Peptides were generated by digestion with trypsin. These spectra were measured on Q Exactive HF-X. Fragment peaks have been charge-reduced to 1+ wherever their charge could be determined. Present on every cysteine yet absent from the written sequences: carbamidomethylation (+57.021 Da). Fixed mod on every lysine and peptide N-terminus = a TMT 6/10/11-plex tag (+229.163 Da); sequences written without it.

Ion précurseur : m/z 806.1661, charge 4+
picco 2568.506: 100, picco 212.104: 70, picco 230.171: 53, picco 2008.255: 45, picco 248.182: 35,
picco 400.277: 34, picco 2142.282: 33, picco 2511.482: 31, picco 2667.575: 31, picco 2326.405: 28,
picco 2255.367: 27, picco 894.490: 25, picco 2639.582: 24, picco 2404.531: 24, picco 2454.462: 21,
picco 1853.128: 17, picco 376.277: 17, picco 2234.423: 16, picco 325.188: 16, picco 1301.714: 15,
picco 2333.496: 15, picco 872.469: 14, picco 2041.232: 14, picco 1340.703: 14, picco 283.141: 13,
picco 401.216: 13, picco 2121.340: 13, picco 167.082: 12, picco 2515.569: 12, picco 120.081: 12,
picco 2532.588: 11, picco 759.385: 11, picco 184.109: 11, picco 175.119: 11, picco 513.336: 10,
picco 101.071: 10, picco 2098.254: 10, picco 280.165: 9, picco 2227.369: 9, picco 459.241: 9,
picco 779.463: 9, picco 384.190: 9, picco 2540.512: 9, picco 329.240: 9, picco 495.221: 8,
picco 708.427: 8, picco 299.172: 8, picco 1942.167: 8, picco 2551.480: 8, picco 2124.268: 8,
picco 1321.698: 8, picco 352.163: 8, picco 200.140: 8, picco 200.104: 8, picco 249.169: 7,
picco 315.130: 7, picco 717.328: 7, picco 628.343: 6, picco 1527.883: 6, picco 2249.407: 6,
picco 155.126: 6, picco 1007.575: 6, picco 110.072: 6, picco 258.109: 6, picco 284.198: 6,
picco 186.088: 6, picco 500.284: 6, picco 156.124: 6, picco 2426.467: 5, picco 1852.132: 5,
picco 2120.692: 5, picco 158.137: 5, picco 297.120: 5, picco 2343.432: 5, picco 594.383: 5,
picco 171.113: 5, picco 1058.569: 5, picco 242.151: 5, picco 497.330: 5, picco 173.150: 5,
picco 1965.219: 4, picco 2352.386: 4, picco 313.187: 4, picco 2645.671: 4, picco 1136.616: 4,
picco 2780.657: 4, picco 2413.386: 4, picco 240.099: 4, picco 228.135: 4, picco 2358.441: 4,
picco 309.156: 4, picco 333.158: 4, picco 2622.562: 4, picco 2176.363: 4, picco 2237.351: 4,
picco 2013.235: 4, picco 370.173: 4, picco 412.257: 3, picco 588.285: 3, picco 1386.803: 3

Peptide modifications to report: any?
No modification to report.

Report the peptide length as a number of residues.
Residues: 28.

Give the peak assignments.
175.12 is y1+, 401.22 is y3+, 500.28 is y4+, 628.34 is y5+, 759.39 is y6+, 872.47 is y7+, 1058.57 is y9+, 1340.70 is y12+, 329.24 is b1+, 400.28 is b2+, 497.33 is b3+, 594.38 is b4+, 708.43 is b5+, 779.46 is b6+, 894.49 is b7+, 1007.58 is b8+, 1136.62 is b9+, 1321.70 is b11+, 384.19 is y3-NH3+, 101.07 is immonium Q, 120.08 is immonium F, 230.17 is tag ion

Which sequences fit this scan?
VAPPNADLEQGFQEGVPNASVIMQVPER
ID confidence: 99%

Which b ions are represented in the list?
b1, b2, b3, b4, b5, b6, b7, b8, b9 and b11.